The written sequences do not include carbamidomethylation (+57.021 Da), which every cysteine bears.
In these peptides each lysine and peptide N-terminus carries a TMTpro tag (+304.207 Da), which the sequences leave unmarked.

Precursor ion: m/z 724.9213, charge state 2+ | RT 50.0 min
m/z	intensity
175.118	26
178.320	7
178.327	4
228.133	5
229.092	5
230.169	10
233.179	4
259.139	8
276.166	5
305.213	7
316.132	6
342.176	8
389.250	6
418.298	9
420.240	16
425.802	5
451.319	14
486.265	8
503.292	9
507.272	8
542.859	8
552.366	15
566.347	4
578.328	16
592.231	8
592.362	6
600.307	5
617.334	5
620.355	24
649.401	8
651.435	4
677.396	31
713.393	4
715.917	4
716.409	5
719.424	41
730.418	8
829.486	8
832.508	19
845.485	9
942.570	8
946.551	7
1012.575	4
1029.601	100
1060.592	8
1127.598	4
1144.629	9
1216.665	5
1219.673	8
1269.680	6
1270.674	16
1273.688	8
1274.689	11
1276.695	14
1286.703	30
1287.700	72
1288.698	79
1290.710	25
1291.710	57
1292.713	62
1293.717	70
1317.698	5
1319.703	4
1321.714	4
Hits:
  DSLVLNNITR [near certain]
Elemental formula: C56[13C]7H110N16[15N]2O20 | Monoisotopic mass: 1447.8319 Da | Source protein: Ribosomal RNA processing protein 1 homolog A (RRP1, P56182) | Position in protein: 206-215 | Protein's organism: Homo sapiens | Observed mass: 1447.828 Da | Order taken from the database: none
Matched peaks:
175.118	26	y1
178.320	7	unassigned
178.327	4	unassigned
228.133	5	unassigned
229.092	5	unassigned
230.169	10	unassigned
233.179	4	unassigned
259.139	8	y2-NH3
276.166	5	y2
305.213	7	tag ion
316.132	6	unassigned
342.176	8	internal-LNN
389.250	6	y3
418.298	9	unassigned
420.240	16	b1
425.802	5	unassigned
451.319	14	unassigned
486.265	8	y4-NH3
503.292	9	y4
507.272	8	b2
542.859	8	unassigned
552.366	15	unassigned
566.347	4	unassigned
578.328	16	unassigned
592.231	8	unassigned
592.362	6	a3
600.307	5	y5-NH3
617.334	5	y5
620.355	24	b3
649.401	8	unassigned
651.435	4	unassigned
677.396	31	unassigned
713.393	4	y6-NH3
715.917	4	precursor-H2O²⁺
716.409	5	precursor-NH3²⁺
719.424	41	b4
730.418	8	y6
829.486	8	y7
832.508	19	b5
845.485	9	unassigned
942.570	8	y8
946.551	7	b6
1012.575	4	y9-NH3
1029.601	100	y9
1060.592	8	b7
1127.598	4	unassigned
1144.629	9	unassigned
1216.665	5	unassigned
1219.673	8	unassigned
1269.680	6	unassigned
1270.674	16	unassigned
1273.688	8	unassigned
1274.689	11	unassigned
1276.695	14	unassigned
1286.703	30	unassigned
1287.700	72	unassigned
1288.698	79	unassigned
1290.710	25	unassigned
1291.710	57	unassigned
1292.713	62	unassigned
1293.717	70	unassigned
1317.698	5	unassigned
1319.703	4	unassigned
1321.714	4	unassigned

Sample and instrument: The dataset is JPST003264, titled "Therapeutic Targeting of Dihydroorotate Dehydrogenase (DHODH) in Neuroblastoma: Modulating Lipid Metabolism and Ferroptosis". Sampled organism(s): Homo sapiens. The study tests whether the multi-kinase inhibitor Regorafenib acts through DHODH inhibition in neuroblastoma. Proteomes of SK-N-BE(2)C cells treated with Regorafenib or DMSO were compared with DHODH shRNA knockdown and LacZ control cells, three biological replicates each. All samples were multiplexed in one TMTpro 18-plex set and fractionated. Sample conditions: strain: SK-N-BE(2)C; material: cells; medium: DMEM with 10% fetal bovine serum; mixed conditions: Regorafenib vs DMSO vehicle, DHODH shRNA knockdown vs LacZ control; fraction: fraction 7. The protein sample was treated with trypsin for digestion. MS2 spectra: HCD, acquired on Orbitrap Fusion Lumos.